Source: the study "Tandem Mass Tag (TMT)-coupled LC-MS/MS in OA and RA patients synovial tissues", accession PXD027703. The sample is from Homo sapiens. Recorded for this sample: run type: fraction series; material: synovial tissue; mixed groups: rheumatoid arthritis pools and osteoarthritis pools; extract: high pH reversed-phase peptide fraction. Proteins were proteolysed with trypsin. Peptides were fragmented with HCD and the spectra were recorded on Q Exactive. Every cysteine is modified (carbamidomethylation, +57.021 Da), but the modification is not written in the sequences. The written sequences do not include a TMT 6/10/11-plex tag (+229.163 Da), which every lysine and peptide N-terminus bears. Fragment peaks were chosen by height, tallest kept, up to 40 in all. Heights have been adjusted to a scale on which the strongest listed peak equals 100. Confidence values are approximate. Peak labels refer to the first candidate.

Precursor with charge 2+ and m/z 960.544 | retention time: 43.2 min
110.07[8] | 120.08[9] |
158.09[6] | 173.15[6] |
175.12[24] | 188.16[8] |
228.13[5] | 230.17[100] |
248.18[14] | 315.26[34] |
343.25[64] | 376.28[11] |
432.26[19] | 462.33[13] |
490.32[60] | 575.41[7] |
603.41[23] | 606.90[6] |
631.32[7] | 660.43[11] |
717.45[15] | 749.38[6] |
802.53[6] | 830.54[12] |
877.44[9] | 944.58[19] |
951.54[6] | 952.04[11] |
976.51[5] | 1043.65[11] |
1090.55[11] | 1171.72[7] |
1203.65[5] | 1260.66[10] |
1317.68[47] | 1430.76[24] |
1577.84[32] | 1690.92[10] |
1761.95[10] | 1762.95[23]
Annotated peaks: 175.12: y1 +R, 432.26: y4 +SGL, 749.38: y7 +TSE, 877.44: y8 +Q, 976.51: y9 +V, 1090.55: y10 +N, 1260.66: y12 +GL, 1317.68: y13 +G, 1430.76: y14 +I, 1577.84: y15 +F, 343.25: b1 +L, 490.32: b2 +F, 603.41: b3 +I, 660.43: b4 +G, 717.45: b5 +G, 830.54: b6 +L, 944.58: b7 +N, 1043.65: b8 +V, 158.09: y1-NH3, 315.26: a1, 462.33: a2, 575.41: a3, 951.54: precursor-H2O++, 952.04: precursor-NH3++, 228.13: internal LN, 120.08: immonium F, 230.17: tag ion
What it could be: {"LFIGGLNVQTSESGLR": "99%"}
Mods: only the fixed ones; Theoretical neutral mass: 1919.0679 Da; Share of listed intensity explained: 83%; Bonds covered: 11 of 15; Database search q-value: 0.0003; From protein: Heterogeneous nuclear ribonucleoprotein A0 (HNRNPA0, Q13151); Residues: 9-24; Species: Homo sapiens; Measured neutral mass: 1919.073 Da; Order not fixed by the main ion series: T10-E12, S13-L15